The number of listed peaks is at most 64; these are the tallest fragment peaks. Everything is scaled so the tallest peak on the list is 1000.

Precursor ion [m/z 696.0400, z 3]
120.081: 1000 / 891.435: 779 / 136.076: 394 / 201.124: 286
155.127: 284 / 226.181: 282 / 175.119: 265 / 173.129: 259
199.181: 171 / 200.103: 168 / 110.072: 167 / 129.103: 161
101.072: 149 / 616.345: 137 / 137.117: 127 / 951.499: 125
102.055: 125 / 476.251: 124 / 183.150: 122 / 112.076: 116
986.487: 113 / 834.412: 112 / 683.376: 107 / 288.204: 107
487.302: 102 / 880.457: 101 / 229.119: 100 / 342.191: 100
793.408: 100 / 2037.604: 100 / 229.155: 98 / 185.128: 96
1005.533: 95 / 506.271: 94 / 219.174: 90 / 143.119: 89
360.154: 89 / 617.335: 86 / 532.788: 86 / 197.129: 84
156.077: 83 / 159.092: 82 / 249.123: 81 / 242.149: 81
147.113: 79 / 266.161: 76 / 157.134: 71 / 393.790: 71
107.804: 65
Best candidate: AQLQ(+0.98)QIQASLLGSMEQALR
Match confidence: 0.50
Close rivals: AQLQQ(+0.98)IQASLLGSMEQALR (0.35); something else (0.15)
Same sequence; the site is what is uncertain.
Protein match: Hexokinase-3 (HK3, P52790)
Observed mass: 2085.098 Da
Fragment matches (best match): imm Q (101.07); imm E (102.06); y1 (175.12); b2 (200.10); y2 (288.20); y4 (487.30); y5 (616.35); b6 (683.38); b7-H2O (793.41); y7 (834.41); y8 (891.44); b9-H2O (951.50)

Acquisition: Biological source: Homo sapiens. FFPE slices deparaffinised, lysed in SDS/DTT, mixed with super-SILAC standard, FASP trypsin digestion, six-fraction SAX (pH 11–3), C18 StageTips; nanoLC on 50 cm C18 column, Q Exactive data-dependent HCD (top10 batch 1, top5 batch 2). Sample details: material: formalin-fixed paraffin-embedded tumor tissue; clinical group: diffuse large B-cell lymphoma; mixed: patient tumor and super-SILAC cell line standard; extract: tryptic peptides, strong anion exchange fractionation. Proteolytic enzyme: trypsin. Which fragmentation method? HCD.